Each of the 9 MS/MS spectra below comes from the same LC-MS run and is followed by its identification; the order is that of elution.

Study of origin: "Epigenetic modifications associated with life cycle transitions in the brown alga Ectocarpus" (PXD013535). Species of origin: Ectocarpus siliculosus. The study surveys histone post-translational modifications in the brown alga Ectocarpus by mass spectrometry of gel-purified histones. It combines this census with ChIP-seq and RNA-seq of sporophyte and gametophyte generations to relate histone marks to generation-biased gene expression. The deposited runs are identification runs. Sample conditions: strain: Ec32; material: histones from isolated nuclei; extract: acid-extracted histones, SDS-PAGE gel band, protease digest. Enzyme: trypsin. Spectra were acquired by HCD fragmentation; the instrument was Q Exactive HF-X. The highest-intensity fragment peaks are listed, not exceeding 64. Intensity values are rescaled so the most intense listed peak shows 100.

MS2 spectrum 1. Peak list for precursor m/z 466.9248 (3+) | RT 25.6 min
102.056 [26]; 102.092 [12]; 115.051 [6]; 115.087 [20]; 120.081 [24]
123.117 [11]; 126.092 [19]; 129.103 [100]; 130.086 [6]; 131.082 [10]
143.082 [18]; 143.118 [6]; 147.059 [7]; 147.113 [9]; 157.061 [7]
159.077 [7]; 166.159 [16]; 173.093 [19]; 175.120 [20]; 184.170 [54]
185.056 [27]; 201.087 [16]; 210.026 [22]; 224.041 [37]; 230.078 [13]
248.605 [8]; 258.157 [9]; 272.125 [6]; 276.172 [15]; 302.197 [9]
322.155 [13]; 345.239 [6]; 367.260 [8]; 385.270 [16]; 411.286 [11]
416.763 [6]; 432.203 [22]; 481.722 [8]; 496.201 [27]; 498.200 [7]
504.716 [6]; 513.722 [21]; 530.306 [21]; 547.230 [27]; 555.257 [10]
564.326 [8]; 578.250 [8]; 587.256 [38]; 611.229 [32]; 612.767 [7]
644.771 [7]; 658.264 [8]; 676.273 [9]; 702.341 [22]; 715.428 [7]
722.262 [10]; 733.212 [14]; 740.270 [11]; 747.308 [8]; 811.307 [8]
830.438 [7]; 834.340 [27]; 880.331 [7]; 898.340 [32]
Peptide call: AAEAIIKPQNSEK (0.90)
Modifications: none; Protein: Smr domain-containing protein (Esi_0059_0013, D8LQ36); Residues whose order the peaks leave open: A4-I6, P8-E12
Ion assignments: 129.103: y1-18; 102.056: E immonium; 702.341: y6; 115.087: a2; 173.093: y3-18^2; 143.082: b2; 147.113: y1; 564.326: y10^2; 830.438: y7; 272.125: b3; 130.086: y1-17

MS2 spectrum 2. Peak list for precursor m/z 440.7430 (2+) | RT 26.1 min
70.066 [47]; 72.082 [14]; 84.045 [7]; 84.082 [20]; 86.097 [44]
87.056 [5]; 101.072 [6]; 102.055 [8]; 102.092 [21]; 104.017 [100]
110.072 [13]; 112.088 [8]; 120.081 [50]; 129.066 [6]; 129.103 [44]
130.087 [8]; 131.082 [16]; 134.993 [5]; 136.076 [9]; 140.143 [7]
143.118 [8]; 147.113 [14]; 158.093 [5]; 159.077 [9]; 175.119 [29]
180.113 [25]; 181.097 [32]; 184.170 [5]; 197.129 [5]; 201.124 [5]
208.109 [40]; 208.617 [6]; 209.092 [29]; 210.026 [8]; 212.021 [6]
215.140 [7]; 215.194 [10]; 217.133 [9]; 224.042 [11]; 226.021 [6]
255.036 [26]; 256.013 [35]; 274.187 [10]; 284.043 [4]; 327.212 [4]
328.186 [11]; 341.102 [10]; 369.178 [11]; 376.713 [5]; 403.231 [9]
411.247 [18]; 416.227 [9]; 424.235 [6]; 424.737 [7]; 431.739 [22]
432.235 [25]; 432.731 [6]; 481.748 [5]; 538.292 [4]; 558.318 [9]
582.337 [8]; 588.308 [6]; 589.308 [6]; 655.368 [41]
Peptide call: QPPFHVR (0.99)
Modifications: none; Protein: Uncharacterized protein (Esi_0143_0009, D7FKB3); Residues whose order the peaks leave open: none
Ion assignments: 120.081: F immonium; 70.066: P immonium; 655.368: y5; 208.109: b2-18; 175.119: y1; 209.092: b2-17; 432.235: prec-17^2; 431.739: prec-18^2; 411.247: y3; 72.082: V immonium; 110.072: H immonium; 328.186: y5^2; 274.187: y2; 558.318: y4; 112.088: R-17 immonium; 84.045: Q-17 immonium; 101.072: a1; 376.713: y6^2; 158.093: y1-17

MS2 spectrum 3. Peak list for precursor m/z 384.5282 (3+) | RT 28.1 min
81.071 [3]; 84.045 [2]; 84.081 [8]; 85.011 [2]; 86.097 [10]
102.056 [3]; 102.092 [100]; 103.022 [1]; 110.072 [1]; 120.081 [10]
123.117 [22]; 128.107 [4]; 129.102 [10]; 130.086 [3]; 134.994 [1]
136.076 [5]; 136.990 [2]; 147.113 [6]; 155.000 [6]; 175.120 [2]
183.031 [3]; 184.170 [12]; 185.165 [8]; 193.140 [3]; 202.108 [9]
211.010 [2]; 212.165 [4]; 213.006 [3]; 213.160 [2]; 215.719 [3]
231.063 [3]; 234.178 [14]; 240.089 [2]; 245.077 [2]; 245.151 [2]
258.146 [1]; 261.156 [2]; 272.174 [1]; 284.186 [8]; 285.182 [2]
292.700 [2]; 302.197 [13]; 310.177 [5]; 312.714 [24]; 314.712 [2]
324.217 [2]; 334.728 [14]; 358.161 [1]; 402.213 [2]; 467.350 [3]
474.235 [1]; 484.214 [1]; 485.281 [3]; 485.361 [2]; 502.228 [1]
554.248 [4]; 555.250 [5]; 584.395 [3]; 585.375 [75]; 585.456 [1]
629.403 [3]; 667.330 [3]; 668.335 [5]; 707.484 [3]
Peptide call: ERESFELNK (0.90)
Modifications: none; Protein: Uncharacterized protein (Esi_0076_0029, D8LSP4); Residues whose order the peaks leave open: E1-S4, F5-L7
Ion assignments: 86.097: L/I immonium; 129.102: y1-18; 120.081: F immonium; 84.081: K-17 immonium; 147.113: y1; 130.086: y1-17; 485.281: y4-18; 102.056: a1; 261.156: y2; 84.045: E-18 immonium; 502.228: b4; 484.214: b4-18

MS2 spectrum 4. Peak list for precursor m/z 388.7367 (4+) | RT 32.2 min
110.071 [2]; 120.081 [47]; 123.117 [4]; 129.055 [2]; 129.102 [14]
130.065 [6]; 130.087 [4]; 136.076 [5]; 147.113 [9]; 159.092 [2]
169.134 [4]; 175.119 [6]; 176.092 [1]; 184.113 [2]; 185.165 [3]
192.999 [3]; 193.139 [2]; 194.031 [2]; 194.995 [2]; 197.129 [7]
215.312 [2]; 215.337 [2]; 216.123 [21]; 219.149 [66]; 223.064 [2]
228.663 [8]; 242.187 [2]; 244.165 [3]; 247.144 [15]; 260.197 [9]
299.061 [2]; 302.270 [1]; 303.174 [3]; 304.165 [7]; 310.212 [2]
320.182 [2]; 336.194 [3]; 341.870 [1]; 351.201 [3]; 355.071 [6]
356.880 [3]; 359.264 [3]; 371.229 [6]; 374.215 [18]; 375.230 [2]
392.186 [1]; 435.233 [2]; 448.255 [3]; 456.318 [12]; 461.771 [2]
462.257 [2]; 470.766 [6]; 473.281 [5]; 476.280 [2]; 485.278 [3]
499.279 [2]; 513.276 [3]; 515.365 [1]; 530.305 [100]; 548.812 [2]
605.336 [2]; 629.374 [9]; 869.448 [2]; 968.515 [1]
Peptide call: KPAKKEEWVPVLK (0.90)
Modifications: none; Protein: Ferredoxin component (Esi_0059_0038, D8LQ48); Residues whose order the peaks leave open: K1-W8
Ion assignments: 129.102: y1-18; 456.318: y4; 147.113: y1; 260.197: y2; 228.663: y4^2; 130.087: y1-17; 359.264: y3; 499.279: b8^2; 159.092: W immonium; 242.187: y2-18; 548.812: b9^2

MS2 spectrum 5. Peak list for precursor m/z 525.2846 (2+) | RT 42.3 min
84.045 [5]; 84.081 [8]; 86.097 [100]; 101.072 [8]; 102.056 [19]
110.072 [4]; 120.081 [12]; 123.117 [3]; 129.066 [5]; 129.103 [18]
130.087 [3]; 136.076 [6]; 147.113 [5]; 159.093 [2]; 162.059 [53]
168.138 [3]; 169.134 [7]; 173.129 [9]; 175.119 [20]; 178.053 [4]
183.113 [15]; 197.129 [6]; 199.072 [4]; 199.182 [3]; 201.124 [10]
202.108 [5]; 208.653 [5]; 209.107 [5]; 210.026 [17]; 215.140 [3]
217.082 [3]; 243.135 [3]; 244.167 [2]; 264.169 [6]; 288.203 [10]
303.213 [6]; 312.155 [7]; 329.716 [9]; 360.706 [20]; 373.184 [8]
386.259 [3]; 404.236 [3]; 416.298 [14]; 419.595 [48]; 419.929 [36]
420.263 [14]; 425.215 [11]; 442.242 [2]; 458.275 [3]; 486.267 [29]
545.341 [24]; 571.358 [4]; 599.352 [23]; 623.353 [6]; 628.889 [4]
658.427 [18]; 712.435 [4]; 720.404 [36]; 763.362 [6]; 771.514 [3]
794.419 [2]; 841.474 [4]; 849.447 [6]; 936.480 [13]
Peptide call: ISEPVVSYR (0.99)
Modifications: none; Protein: EF2, translation elongation factor 2 (EF2, D7FZQ6); Residues whose order the peaks leave open: S7-Y8
Ion assignments: 86.097: L/I immonium; 720.404: y6; 175.119: y1; 360.706: y6^2; 102.056: E immonium; 183.113: b2-18; 936.480: y8; 425.215: y3; 201.124: b2; 173.129: a2; 312.155: b3-18; 623.353: y5; 849.447: y7; 136.076: Y immonium; 84.045: E-18 immonium

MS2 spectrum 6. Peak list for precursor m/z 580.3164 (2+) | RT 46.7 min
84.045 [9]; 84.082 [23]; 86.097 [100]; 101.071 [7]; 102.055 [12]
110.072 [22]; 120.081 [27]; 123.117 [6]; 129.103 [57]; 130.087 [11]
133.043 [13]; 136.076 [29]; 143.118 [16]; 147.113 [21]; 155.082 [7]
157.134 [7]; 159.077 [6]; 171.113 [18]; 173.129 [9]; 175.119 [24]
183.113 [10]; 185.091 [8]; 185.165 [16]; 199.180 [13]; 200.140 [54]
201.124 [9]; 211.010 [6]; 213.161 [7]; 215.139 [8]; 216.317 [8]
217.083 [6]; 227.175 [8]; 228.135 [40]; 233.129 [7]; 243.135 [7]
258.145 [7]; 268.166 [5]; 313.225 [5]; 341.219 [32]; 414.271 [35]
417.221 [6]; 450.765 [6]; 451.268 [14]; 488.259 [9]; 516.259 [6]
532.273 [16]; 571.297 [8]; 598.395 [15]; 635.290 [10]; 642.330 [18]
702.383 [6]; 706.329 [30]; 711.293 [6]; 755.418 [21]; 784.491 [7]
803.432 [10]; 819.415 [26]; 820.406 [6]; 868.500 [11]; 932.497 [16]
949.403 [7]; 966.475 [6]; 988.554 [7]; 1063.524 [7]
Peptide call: NLLLAM[+15.9949]AGNAR (0.99)
Modifications: oxidation on M6; Protein: ATP synthase O subunit, mitochondrial (Esi_0136_0068, D7FJT6); Residues whose order the peaks leave open: N1-L2, G8-A10
Ion assignments: 86.097: L/I immonium; 200.140: a2; 228.135: b2; 341.219: b3; 706.329: y7; 819.415: y8; 175.119: y1; 755.418: y8-64; 642.330: y7-64; 932.497: y9; 868.500: y9-64; 635.290: y6; 488.259: y5; 571.297: y6-64; 417.221: y4; 313.225: a3

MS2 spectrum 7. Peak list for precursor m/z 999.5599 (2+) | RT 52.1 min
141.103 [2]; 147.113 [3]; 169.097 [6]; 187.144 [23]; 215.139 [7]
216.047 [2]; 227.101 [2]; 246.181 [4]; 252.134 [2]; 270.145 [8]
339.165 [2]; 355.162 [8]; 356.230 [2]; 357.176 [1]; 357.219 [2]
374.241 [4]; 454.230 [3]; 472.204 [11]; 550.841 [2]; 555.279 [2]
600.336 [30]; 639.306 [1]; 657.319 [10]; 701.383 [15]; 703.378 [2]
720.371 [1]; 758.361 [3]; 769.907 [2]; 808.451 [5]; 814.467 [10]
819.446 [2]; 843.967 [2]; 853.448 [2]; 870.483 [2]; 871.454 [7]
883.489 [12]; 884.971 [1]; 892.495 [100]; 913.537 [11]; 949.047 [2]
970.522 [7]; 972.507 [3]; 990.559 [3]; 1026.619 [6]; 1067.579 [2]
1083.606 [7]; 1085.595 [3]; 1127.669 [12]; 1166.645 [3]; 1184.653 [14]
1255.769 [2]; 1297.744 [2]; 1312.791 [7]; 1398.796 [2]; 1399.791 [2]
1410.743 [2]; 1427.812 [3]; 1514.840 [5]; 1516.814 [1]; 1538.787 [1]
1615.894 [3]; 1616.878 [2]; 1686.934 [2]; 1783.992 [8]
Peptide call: TIPATSDGKTIVLTPEQVK (0.99)
Modifications: none; Protein: Photosystem II extrinsic protein V (psbV, D1J771); Residues whose order the peaks leave open: P15-E16
Ion assignments: 892.495: y17^2; 600.336: y5; 187.144: a2; 701.383: y6; 1184.653: b12; 1127.669: y10; 883.489: y17-18^2; 913.537: y8; 472.204: int PATSD; 814.467: y7; 1783.992: y17; 355.162: int PEQ; 270.145: int PAT; 1312.791: y12; 215.139: b2; 871.454: b9; 169.097: int PA; 1026.619: y9; 808.451: y15^2; 1514.840: y14; 246.181: y2; 374.241: y3; 1427.812: y13; 1085.595: b11; 1166.645: b12-18; 1615.894: y15; 990.559: prec-18^2; 972.507: b10; 147.113: y1; 454.230: int PEQV; 1399.791: b14 iso1; 141.103: int PA-28; 1398.796: b14; 1686.934: y16; 853.448: b9-18; 252.134: int PAT-18; 1297.744: b13; 1255.769: y11; 356.230: y3-18; 227.101: int PE; 843.967: y16^2; 1067.579: b11-18; 357.219: y3-17; 949.047: y18^2; 339.165: int EQV-18; 357.176: int EQV

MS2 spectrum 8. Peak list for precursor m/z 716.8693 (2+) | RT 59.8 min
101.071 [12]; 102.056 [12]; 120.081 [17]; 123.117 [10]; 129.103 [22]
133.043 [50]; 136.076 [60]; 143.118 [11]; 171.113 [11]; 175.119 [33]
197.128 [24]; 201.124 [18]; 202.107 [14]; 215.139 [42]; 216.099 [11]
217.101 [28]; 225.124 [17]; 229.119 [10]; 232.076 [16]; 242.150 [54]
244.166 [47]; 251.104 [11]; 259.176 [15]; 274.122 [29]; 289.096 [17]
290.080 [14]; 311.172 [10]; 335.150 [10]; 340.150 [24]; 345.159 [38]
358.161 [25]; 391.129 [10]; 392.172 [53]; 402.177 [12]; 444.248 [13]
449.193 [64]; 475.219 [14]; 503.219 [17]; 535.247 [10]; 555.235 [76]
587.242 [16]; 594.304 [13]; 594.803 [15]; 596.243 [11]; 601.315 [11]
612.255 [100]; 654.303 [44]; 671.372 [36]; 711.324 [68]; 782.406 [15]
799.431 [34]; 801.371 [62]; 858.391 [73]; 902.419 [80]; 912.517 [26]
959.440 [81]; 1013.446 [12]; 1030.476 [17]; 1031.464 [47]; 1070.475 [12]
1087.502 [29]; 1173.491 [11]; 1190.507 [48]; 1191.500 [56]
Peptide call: ELDYLQGAVAEPK (0.99)
Modifications: none; Protein: Phosphoglycerate kinase (PGK, D8LEV5); Residues whose order the peaks leave open: E1-D3, G7-V9, A10-E11, P12-K13
Ion assignments: 136.076: Y immonium; 242.150: int AVA; 244.166: y2; 215.139: a2; 671.372: y7; 799.431: y8; 912.517: y9; 358.161: b3; 340.150: b3-18; 129.103: y1-18; 225.124: b2-18; 503.219: b4-18; 782.406: y8-17; 444.248: y4; 101.071: Q immonium; 102.056: a1

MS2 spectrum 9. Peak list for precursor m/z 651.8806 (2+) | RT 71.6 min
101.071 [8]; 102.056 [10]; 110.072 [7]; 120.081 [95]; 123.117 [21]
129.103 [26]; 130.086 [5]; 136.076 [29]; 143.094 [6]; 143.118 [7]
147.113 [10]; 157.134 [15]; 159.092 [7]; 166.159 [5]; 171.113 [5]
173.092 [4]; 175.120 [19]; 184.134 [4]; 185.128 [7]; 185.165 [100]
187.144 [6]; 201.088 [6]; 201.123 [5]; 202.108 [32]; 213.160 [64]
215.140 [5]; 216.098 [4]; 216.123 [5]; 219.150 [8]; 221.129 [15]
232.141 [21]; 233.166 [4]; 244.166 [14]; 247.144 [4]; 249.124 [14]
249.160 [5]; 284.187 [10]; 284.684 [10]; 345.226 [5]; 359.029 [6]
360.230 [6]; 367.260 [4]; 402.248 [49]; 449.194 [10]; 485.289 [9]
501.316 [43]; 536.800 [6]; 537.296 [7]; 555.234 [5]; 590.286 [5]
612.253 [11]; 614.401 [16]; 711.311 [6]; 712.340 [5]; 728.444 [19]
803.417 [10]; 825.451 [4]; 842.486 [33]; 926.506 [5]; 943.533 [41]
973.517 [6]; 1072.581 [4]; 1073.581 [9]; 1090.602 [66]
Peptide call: LVFTNNLVGLGR (0.99)
Modifications: none; Protein: Plastid lipid-associated protein/fibrillin conserved domain-containing protein (Esi_0161_0040, D7FLU6); Residues whose order the peaks leave open: L1-V2
Ion assignments: 185.165: a2; 120.081: F immonium; 1090.602: y10; 213.160: b2; 402.248: y4; 501.316: y5; 943.533: y9; 842.486: y8; 232.141: y2; 175.120: y1; 728.444: y7; 614.401: y6; 221.129: int FT-28; 249.124: int FT; 1073.581: y10-17; 219.150: int VF-28; 143.118: int GL-28; 537.296: y10-17^2; 536.800: y10-18^2; 360.230: b3; 926.506: y9-17; 345.226: y3; 171.113: int GL; 247.144: int VF; 216.098: int TN